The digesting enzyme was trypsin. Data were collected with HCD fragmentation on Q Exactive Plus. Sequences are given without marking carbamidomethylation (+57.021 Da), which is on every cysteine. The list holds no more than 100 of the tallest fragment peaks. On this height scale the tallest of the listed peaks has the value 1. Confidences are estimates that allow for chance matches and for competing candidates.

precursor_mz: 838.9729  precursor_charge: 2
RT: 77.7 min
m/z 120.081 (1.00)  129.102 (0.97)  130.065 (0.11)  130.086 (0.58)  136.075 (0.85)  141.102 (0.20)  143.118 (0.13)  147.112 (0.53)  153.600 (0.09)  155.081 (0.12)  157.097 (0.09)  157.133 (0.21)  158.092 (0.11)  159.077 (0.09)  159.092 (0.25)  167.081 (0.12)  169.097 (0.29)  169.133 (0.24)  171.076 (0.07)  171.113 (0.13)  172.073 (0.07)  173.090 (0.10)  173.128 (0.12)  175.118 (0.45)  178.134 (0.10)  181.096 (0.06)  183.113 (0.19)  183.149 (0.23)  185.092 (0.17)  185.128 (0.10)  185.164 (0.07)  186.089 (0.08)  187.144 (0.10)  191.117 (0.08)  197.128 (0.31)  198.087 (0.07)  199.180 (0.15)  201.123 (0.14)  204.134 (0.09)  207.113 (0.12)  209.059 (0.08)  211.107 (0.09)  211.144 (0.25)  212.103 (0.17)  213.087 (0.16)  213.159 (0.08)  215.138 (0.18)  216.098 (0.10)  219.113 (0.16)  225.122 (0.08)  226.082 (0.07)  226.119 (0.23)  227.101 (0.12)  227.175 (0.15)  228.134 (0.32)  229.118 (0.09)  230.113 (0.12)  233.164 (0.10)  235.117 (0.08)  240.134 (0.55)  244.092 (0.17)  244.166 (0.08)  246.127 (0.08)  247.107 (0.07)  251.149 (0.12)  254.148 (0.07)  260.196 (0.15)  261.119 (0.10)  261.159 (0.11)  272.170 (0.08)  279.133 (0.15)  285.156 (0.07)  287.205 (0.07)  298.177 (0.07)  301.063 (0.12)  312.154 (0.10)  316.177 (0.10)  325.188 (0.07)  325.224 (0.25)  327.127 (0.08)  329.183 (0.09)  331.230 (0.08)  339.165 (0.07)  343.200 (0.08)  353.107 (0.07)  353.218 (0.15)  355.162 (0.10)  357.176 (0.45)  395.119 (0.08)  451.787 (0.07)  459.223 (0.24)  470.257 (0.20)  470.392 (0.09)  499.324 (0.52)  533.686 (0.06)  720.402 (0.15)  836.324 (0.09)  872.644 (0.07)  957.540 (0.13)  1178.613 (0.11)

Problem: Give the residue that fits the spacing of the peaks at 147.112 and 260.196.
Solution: Between the peaks lies a gap of 113.084, matching leucine or isoleucine (L/I), for which the residue mass is 113.084.

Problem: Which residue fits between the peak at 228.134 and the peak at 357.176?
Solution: Delta = 129.042; match: glutamate (E) (residue mass 129.043).

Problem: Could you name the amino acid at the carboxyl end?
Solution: K, that is, lysine.

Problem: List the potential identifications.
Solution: LNELLHPVFDPAAIK
P(correct): 99%

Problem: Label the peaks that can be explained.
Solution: y1 +K 147.112; y2 +I 260.196; y3 +A 331.230; y5 +PA 499.324; y9 957.540; b2 +LN 228.134; b3 +E 357.176; b4 +L 470.257; b6 +LH 720.402; b10 1178.613; y1-H2O 129.102; y1-NH3 130.086; b2-NH3 211.107; b3-H2O 339.165; a3 329.183; PAA internal 240.134; PAAI internal 353.218; DPAA internal 355.162; PVFD internal 459.223; immonium F 120.081